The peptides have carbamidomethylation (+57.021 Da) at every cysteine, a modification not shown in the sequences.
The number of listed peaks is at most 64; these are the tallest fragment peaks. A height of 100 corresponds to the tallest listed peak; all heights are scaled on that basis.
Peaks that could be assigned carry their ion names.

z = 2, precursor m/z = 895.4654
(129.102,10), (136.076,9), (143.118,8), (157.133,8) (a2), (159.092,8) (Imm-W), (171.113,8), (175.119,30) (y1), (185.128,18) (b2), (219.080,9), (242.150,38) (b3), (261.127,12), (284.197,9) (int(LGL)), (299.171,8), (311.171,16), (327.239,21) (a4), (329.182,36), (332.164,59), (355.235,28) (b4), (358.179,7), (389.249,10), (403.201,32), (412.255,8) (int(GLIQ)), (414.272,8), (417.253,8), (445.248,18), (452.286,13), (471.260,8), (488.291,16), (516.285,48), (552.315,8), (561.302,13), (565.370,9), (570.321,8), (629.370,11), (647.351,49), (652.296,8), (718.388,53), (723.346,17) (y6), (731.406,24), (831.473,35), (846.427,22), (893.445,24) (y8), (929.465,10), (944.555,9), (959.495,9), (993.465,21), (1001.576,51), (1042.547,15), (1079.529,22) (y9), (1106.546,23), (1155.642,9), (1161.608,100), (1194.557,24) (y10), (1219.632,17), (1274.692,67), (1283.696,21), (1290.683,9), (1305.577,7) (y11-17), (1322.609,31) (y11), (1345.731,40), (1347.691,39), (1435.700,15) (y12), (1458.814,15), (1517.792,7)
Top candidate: ALGLIQDWGIAFQSDR
Probability correct: 99%
Lower-ranked matches: none in contention
Mods: none; Formula: C81H124N22O24; Error: +0.2 ppm; Explained intensity: 23%; Backbone bonds with an ion: 9 of 15; Protein: VHS domain-containing protein (Esi_0063_0116, D7G5B8); Position in protein: 118-133; Protein's organism: Ectocarpus siliculosus; Order not fixed by the main ion series: A1-L2, G9-I10, A11-D15
Likely also present: IAM(ox)LAICGLIAPEFVR (2+, m/z 895.49): b3 (332.164); b4 (445.248); b5 (516.285); b6 (629.370); y5 (647.351); y6 (718.388); y7 (831.473); b8 (846.427); y8 (944.555); y9 (1001.576); y10 (1161.608); y11 (1274.692); y12 (1345.731); y13 (1458.814)

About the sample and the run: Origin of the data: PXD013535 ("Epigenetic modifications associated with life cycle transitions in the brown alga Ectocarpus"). The material is from Ectocarpus siliculosus. Sample conditions: strain: Ec32; material: histones from isolated nuclei; extract: acid-extracted histones, SDS-PAGE gel band, protease digest. Peptides were produced with trypsin as the protease. How were the spectra acquired? On Q Exactive HF-X, using HCD.